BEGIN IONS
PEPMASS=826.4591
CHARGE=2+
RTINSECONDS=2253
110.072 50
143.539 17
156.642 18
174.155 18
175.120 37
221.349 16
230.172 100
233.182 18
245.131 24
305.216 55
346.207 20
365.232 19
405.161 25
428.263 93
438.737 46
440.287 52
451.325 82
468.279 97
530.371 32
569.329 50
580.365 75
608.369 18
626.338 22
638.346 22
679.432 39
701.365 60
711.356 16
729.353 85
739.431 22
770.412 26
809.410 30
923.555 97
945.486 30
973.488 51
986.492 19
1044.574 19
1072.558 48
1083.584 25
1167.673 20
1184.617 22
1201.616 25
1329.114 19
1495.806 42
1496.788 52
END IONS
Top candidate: [TMTpro]-YTC[Carbamidomethyl]PFVEK[TMTpro]
Confidence: 99%
Formula: C64[13C]14H120N12[15N]4O20S
Calculated monoisotopic mass: 1650.8937 Da
Mass error: +6.0 ppm
Explained intensity: 53%
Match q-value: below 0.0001
Source protein: Membrane-associated phosphatidylinositol transfer protein 1 (Pitpnm1, O35954)
Species: Mus musculus
Residues the ladder does not order: P4-F5
Fragment annotation: 245.131 [int(PF)], 305.216 [tag ion], 405.161 [int(C[Carbamidomethyl]PF)], 440.287 [a1], 451.325 [y1], 468.279 [b1], 569.329 [b2], 580.365 [y2], 679.432 [y3], 701.365 [a3], 711.356 [b3-H2O], 729.353 [b3], 923.555 [y5], 945.486 [a5], 973.488 [b5], 1072.558 [b6], 1083.584 [y6], 1184.617 [y7]

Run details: Origin (species): Mus musculus. Recorded for this sample: material: medial prefrontal cortex. Proteins were subjected to digestion with trypsin. MS/MS acquired on Orbitrap Fusion Lumos.